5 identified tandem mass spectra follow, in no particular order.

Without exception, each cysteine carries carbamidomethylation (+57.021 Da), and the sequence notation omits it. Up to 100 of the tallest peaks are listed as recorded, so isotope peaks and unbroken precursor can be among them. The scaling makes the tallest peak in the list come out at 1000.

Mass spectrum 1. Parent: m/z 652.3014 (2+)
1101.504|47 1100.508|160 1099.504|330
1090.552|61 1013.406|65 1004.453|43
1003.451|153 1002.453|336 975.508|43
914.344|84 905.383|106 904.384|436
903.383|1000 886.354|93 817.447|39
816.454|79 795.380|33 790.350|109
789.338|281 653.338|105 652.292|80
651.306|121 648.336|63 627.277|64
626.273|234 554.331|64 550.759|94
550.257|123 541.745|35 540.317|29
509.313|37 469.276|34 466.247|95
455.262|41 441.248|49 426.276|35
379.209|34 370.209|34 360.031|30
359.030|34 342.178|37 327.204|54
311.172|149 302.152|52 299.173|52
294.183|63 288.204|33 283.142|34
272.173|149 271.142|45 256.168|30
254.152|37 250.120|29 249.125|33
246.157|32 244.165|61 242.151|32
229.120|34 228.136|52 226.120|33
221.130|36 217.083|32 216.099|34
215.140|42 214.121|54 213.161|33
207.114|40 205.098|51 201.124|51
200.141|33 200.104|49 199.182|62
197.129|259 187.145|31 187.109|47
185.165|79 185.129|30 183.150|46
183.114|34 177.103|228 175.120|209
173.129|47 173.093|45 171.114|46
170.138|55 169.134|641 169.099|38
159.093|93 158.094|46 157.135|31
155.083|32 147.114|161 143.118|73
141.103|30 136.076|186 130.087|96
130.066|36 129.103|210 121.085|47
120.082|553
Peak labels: 175.12 -> y1 +R, 379.21 -> y3 +GF, 466.25 -> y4 +S, 626.27 -> y5 +C, 789.34 -> y6 +Y, 903.38 -> y7 +N, 1002.45 -> y8 +V, 1099.50 -> y9 +P, 550.26 -> y9^2+, 205.10 -> b2 +GF, 302.15 -> b3 +P, 158.09 -> y1-NH3, 886.35 -> y7-NH3, 541.75 -> y9-NH3^2+, 177.10 -> a2, 169.13 -> int(PV-CO), 197.13 -> int(PV), 214.12 -> int(VN), 311.17 -> int(PVN), 120.08 -> Imm-F, 136.08 -> Imm-Y, 121.09 -> Imm-F isotope, 170.14 -> int(PV-CO) isotope, 550.76 -> y9^2+ isotope, 627.28 -> y5 isotope, 904.38 -> y7 isotope, 905.38 -> y7 2nd isotope, 1003.45 -> y8 isotope, 1004.45 -> y8 2nd isotope, 1100.51 -> y9 isotope, 1101.50 -> y9 2nd isotope
First choice: GFPVNYCSGFR
Posterior probability: 99%
Calculated monoisotopic mass: 1302.5815 Da; Matched intensity: 62%; Observed mass: 1302.588 Da

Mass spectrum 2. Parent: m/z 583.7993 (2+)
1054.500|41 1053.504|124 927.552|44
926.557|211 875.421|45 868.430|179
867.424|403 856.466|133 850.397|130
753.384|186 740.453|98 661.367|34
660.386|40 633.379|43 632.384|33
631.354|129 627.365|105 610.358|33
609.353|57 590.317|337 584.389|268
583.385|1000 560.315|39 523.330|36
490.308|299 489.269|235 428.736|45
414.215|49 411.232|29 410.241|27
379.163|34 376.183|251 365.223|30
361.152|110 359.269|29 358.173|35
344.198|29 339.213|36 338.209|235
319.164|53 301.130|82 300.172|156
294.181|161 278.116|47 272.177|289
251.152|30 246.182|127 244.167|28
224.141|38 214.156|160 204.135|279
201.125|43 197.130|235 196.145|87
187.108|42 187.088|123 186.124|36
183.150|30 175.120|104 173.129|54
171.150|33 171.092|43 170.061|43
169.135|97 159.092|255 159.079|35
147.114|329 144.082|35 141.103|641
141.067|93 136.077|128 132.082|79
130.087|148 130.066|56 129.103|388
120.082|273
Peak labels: 147.11 -> y1 +K, 204.14 -> y2 +G, 319.16 -> y3 +D, 376.18 -> y4 +G, 489.27 -> y5 +L, 590.32 -> y6 +T, 753.38 -> y7 +Y, 867.42 -> y8 +N, 1053.50 -> y9 +W, 300.17 -> b2 +IW, 414.22 -> b3 +N, 129.10 -> y1-H2O, 130.09 -> y1-NH3, 186.12 -> y2-H2O, 187.11 -> y2-NH3, 358.17 -> y4-H2O, 850.40 -> y8-NH3, 272.18 -> a2, 278.12 -> int(NY), 301.13 -> int(WN), 361.15 -> int(NYT-H2O), 379.16 -> int(NYT), 136.08 -> Imm-Y, 159.09 -> Imm-W, 868.43 -> y8 isotope, 1054.50 -> y9 isotope
First choice: IWNYTLGDGK
Posterior probability: 99%
Calculated monoisotopic mass: 1165.5768 Da; Matched intensity: 43%; Observed mass: 1165.584 Da

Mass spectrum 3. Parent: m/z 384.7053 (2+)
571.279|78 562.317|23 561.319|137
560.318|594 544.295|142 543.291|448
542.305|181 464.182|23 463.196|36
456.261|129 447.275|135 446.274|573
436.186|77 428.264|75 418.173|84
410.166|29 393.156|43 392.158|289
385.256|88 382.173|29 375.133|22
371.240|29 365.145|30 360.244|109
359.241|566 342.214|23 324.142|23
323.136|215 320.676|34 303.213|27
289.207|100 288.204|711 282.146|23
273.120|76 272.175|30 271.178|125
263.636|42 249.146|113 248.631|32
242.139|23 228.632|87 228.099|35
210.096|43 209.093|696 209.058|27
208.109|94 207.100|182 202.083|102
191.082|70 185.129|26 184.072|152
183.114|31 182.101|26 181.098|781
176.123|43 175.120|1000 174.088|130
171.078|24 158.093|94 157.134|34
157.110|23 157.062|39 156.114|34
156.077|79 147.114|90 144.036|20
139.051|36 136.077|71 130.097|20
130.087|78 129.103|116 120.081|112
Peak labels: 175.12 -> y1 +R, 288.20 -> y2 +I, 359.24 -> y3 +A, 446.27 -> y4 +S, 560.32 -> y5 +N, 209.09 -> b2 +[Gln->pyro-Glu]-QP, 323.14 -> b3 +N, 410.17 -> b4 +S, 157.11 -> y1-H2O, 158.09 -> y1-NH3, 271.18 -> y2-NH3, 342.21 -> y3-NH3, 428.26 -> y4-H2O, 542.31 -> y5-H2O, 543.29 -> y5-NH3, 320.68 -> y6-NH3^2+, 191.08 -> b2-H2O, 392.16 -> b4-H2O, 463.20 -> b5-H2O, 464.18 -> b5-NH3, 181.10 -> a2, 382.17 -> a4, 157.13 -> int(AI-CO), 174.09 -> int(NS-CO), 184.07 -> int(NS-H2O), 185.13 -> int(AI), 202.08 -> int(NS), 273.12 -> int(NSA), 176.12 -> y1 isotope, 182.10 -> a2 isotope, 210.10 -> b2 isotope, 289.21 -> y2 isotope, 324.14 -> b3 isotope, 360.24 -> y3 isotope, 447.28 -> y4 isotope, 544.30 -> y5-NH3 isotope, 561.32 -> y5 isotope, 562.32 -> y5 2nd isotope
First choice: [Gln->pyro-Glu]-QPNSAIR
Posterior probability: 99%
Calculated monoisotopic mass: 767.3926 Da; Matched intensity: 79%; Observed mass: 767.396 Da

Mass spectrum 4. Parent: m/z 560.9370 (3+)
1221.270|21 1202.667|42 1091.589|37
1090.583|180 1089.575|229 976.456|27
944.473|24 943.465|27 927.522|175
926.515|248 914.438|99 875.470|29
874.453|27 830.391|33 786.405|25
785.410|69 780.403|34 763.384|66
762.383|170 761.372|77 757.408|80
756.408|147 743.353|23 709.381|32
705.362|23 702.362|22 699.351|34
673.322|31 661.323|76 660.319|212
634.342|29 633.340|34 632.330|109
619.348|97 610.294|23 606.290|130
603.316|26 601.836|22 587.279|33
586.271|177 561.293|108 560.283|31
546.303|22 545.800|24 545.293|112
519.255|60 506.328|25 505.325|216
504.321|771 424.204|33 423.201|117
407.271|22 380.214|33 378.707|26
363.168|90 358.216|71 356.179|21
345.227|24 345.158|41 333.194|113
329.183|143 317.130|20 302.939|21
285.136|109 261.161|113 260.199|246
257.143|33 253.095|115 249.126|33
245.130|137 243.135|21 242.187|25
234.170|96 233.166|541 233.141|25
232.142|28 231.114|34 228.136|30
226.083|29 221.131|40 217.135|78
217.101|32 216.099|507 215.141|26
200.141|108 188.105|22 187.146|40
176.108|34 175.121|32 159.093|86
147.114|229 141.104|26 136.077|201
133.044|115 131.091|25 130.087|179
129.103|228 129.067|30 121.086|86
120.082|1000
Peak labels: 147.11 -> y1 +K, 333.19 -> y2 +W, 519.26 -> y4 +AD, 606.29 -> y5 +S, 705.36 -> y6 +V, 762.38 -> y7 +G, 285.14 -> b2 +HF, 545.29 -> b4 +LF, 660.32 -> b5 +D, 129.10 -> y1-H2O, 130.09 -> y1-NH3, 216.10 -> y3-NH3^2+, 380.21 -> b3-H2O, 257.14 -> a2, 317.13 -> int(VCG), 120.08 -> Imm-F, 133.04 -> Imm-C(cam), 159.09 -> Imm-W, 121.09 -> Imm-F isotope, 131.09 -> y1-NH3 isotope, 661.32 -> b5 isotope, 763.38 -> y7 isotope
First choice: HFLFDVCGVSADWK
Posterior probability: 99%
Calculated monoisotopic mass: 1679.7766 Da; Matched intensity: 37%; Observed mass: 1679.789 Da

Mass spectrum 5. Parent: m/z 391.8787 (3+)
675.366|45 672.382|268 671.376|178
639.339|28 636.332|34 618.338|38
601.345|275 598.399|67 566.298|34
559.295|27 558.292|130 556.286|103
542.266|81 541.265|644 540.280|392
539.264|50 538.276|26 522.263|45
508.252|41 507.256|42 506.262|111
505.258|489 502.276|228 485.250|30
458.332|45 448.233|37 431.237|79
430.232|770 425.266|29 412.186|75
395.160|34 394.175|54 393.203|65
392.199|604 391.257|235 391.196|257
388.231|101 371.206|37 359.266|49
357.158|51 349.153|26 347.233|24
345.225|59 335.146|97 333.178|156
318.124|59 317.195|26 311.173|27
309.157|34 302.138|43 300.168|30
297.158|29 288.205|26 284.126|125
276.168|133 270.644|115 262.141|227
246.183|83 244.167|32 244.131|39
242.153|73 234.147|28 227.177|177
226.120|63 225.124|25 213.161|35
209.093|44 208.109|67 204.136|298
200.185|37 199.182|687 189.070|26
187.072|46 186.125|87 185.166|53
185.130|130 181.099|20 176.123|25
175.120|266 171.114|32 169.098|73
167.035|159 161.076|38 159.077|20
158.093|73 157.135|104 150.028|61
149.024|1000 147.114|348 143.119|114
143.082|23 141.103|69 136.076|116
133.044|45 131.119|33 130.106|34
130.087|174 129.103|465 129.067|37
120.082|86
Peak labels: 175.12 -> y1 +R, 448.23 -> y3 +LC, 505.26 -> y4 +G, 618.34 -> y5 +I, 675.37 -> y6 +G, 300.17 -> b3 +KNG, 371.21 -> b4 +A, 556.29 -> b6 +QG, 158.09 -> y1-NH3, 318.12 -> y2-NH3, 226.12 -> b2-NH3, 538.28 -> b6-H2O, 539.26 -> b6-NH3, 133.04 -> Imm-C(cam), 176.12 -> y1 isotope, 506.26 -> y4 isotope
First choice: KNGAQGIGLCR
Posterior probability: 90%
Calculated monoisotopic mass: 1172.6084 Da; Matched intensity: 12%; Observed mass: 1172.614 Da

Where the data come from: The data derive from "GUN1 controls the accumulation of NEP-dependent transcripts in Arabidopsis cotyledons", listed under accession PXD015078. Sample organism: Arabidopsis thaliana. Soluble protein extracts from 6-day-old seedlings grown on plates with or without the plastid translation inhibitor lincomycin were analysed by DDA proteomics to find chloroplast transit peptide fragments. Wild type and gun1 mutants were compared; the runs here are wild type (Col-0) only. The proteins underwent trypsin digestion. Acquisition was done on Q Exactive.